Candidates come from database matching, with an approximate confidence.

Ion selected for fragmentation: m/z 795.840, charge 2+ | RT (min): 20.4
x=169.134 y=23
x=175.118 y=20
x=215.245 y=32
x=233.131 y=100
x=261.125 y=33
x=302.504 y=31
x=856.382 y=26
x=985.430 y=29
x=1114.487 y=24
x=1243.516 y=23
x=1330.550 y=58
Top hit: M[Oxidation]LSEEEDSDNHLR
Estimated confidence: firm, 99%
Also possible: nothing close
Formula: C62H99N19O28S
Explained intensity: 78%
Bond coverage: 6 of 12
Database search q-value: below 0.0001
Observed mass: 1589.665 Da
Order taken from the database: M1-L2, D7-L12
Matched peaks: 175.118 [y1], 233.131 [a2], 261.125 [b2], 856.382 [y7], 985.430 [y8], 1114.487 [y9], 1243.516 [y10], 1330.550 [y11]

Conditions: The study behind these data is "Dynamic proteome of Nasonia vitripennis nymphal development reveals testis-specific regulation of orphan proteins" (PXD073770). Species sampled: Nasonia vitripennis. Proteolysis was carried out with trypsin. MS used: Q Exactive HF.